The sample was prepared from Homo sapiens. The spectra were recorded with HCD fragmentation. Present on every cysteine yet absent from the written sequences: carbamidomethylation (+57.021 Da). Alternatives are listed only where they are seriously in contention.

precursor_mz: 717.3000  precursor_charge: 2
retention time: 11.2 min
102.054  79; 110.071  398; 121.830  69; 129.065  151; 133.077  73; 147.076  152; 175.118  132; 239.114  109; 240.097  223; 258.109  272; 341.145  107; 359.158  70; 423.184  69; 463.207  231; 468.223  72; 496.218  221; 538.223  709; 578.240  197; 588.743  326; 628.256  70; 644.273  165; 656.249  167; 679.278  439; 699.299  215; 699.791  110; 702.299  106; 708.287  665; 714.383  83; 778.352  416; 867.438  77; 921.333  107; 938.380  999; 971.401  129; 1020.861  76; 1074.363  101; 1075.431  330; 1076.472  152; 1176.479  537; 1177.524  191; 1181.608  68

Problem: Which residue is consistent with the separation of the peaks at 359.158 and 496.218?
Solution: Gap 137.060: histidine (H), residue mass 137.059.

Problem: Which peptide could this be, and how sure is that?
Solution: (ac)-SQTHCVTDCQR, 99%

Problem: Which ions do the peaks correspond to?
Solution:
* 175.12 = y1
* 463.21 = y3
* 578.24 = y4
* 679.28 = y5
* 778.35 = y6
* 938.38 = y7
* 1075.43 = y8
* 538.22 = y8^2
* 1176.48 = y9
* 588.74 = y9^2
* 258.11 = b2
* 359.16 = b3
* 496.22 = b4
* 656.25 = b5
* 971.40 = b8
* 644.27 = y10-NH3^2
* 240.10 = b2-H2O
* 341.15 = b3-H2O
* 102.05 = a1
* 468.22 = a4
* 708.29 = precursor-H2O^2
* 239.11 = int. TH
* 110.07 = immonium H

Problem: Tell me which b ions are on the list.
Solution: b2, b3, b4, b5 and b8.

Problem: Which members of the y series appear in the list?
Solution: y1, y3, y4, y5, y6, y7, y8 and y9.

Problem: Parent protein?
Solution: Thyroglobulin (TG, P01266), residues 1506 to 1516.